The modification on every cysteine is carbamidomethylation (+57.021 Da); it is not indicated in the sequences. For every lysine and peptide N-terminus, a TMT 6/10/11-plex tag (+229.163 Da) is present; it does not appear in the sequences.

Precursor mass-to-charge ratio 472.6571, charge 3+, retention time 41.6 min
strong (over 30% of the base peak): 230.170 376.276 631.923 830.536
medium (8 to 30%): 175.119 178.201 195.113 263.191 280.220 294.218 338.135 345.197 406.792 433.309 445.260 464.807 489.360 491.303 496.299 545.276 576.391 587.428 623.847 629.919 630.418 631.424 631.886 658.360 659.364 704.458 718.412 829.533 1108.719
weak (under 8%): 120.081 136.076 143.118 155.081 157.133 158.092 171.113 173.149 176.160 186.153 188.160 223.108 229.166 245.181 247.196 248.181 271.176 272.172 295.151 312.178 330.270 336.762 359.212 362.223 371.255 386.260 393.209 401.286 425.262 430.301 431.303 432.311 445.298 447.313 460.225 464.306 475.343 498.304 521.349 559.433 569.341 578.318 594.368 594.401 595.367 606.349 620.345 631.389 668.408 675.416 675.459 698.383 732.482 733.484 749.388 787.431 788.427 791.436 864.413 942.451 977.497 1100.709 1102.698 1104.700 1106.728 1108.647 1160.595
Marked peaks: {"376.28": "y1", "489.36": "y2", "245.18": "y2²⁺", "576.39": "y3", "675.46": "y4", "732.48": "y5", "829.53": "y6", "587.43": "b1", "294.22": "b1²⁺", "371.26": "b3²⁺", "464.31": "b5²⁺", "559.43": "a1", "230.17": "cleaved tag"}
Call: KPGVSLK (firm)
Monoisotopic mass: 1414.9480 Da
Precursor error: +1.0 ppm
Explained intensity: 27%
Cleavages seen: 6 of 6
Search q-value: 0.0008
Protein: Zinc finger CCCH domain-containing protein 11A (Zc3h11a, Q6NZF1)

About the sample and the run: Source species: Mus musculus. The sample: run type: fraction series; material: liver; genotype: Hlcs floxed; time: 24 h fasted; tmt mix: eGFP-injected control and iCre-injected Hlcs liver knockout; fraction: 24. Digestion protease: trypsin. Spectra were acquired by HCD fragmentation; the instrument was Orbitrap Fusion Lumos.